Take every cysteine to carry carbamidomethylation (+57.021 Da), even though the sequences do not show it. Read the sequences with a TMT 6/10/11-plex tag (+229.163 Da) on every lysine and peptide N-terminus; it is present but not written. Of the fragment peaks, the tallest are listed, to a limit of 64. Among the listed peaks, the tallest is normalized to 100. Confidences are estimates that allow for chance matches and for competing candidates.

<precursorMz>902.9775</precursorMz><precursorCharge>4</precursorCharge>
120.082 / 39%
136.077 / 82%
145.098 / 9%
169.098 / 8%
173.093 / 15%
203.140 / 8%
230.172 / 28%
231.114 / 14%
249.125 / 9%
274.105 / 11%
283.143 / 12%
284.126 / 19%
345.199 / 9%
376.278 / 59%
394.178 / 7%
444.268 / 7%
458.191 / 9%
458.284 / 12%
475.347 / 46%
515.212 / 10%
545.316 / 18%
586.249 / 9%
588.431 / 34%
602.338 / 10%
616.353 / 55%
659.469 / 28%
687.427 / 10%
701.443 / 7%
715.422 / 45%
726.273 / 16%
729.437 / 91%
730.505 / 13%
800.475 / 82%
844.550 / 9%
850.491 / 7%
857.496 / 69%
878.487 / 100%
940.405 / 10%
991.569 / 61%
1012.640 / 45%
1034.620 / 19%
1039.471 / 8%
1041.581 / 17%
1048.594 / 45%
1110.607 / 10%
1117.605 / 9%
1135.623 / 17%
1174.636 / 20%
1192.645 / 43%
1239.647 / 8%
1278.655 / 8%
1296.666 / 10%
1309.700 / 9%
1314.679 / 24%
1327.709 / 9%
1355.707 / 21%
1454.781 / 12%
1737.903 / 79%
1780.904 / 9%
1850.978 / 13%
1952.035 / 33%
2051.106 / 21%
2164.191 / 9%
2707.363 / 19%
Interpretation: DVTAIAGPSSEGMLVTLPADFSADPANAALVK with a sodium ion in place of a proton (+21.982 Da) (unlocalised) (good)
Protein: ABC-type transporter, periplasmic component: HAAT family (livK1, Q0K8G3)
Residues: 257-288
Organism: Cupriavidus necator
Precursor neutral mass: 3607.881 Da
Marked peaks: 120.08 is imm F, 145.10 is int TA-CO, 169.10 is int PA, 173.09 is int TA, 230.17 is intact tag, 274.11 is int SEG, 283.14 is int PAN, 284.13 is int PAD, 345.20 is b_1, 376.28 is y_1, 444.27 is b_2, 458.19 is int PSSEG, 475.35 is y_2, 545.32 is b_3, 588.43 is y_3, 602.34 is y_10-NH3^2, 616.35 is b_4, 659.47 is y_4, 701.44 is a_5, 729.44 is b_5, 730.51 is y_5, 800.48 is b_6, 844.55 is y_6, 857.50 is b_7, 1012.64 is y_8, 1041.58 is b_9, 1110.61 is b_10-H2O, 1239.65 is b_11-H2O, 1296.67 is b_12-H2O, 1314.68 is b_12, 1454.78 is y_12, 1737.90 is y_15, 1850.98 is y_16, 1952.04 is y_17, 2051.11 is y_18, 2164.19 is y_19

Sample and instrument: The analysed material came from Cupriavidus necator H16. Experimental condition: strain: H16; material: cells. Proteins were cut into peptides with trypsin. Instrument for these spectra: Q Exactive. Note that fragments of known charge are reported as if singly charged.